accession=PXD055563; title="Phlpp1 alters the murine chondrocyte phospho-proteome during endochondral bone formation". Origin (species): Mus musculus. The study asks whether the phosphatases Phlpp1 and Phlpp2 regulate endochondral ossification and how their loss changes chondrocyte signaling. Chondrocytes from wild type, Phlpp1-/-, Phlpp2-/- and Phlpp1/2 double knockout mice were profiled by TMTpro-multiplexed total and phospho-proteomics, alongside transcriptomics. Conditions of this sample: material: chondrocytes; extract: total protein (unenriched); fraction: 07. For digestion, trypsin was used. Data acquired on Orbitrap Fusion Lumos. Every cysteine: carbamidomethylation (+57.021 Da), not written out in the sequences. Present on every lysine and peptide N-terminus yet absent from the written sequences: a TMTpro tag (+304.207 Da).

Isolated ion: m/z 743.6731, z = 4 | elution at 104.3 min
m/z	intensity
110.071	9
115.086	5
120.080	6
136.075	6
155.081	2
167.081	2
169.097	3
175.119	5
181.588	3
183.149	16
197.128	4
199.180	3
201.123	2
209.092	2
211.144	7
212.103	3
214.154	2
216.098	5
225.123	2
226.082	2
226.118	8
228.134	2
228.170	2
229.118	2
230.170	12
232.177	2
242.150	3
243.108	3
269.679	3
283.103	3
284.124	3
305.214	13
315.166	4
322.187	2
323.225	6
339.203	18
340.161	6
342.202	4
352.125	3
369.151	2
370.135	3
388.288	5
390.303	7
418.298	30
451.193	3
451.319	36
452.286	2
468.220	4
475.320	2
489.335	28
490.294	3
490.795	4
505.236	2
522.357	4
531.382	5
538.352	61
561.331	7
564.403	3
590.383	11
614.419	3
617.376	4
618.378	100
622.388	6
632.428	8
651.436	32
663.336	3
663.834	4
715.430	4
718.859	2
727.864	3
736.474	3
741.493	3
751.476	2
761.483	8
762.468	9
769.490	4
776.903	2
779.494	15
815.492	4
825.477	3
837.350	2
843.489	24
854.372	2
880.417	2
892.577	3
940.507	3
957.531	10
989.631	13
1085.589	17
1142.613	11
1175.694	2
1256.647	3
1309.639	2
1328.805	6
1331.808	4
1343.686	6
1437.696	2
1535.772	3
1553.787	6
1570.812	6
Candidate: LAEPQNQGNSQVLLDAPIQLSK, probability 99%
PTMs: only the fixed ones | Matched intensity: 74% | Neutral mass: 2970.663 Da | Stretches of unproven order: Q11-V12, D15-A16
Peak labels: 618.378 -> b3 | 538.352 -> y2 | 451.319 -> y1 | 651.436 -> y3 | 418.298 -> b1 | 489.335 -> b2 | 843.489 -> b5 | 339.203 -> int. PIQ | 1085.589 -> b7 | 183.149 -> int. PI-CO | 779.494 -> y4 | 305.214 -> cleaved tag | 989.631 -> y6 | 590.383 -> a3 | 1142.613 -> b8 | 957.531 -> b6 | 762.468 -> y4-NH3 | 226.118 -> int. PQ | 761.483 -> y4-H2O | 211.144 -> int. PI | 390.303 -> a1 | 1343.686 -> b10 | 1570.812 -> b12 | 340.161 -> int. PQN | 1553.787 -> b12-NH3 | 216.098 -> int. SQ | 315.166 -> int. SQV | 815.492 -> a5 | 342.202 -> int. LLD | 468.220 -> int. PQNQ | 715.430 -> b4 | 269.679 -> y2^2+ | 242.150 -> int. IQ | 892.577 -> y5 | 940.507 -> b6-NH3 | 243.108 -> int. QN | 1256.647 -> b9 | 169.097 -> int. AP | 825.477 -> b5-H2O | 284.124 -> int. DAP | 452.286 -> int. PIQL | 1175.694 -> y8 | 228.134 -> int. QV | 214.154 -> int. IQ-CO | 201.123 -> int. LS | 229.118 -> int. LD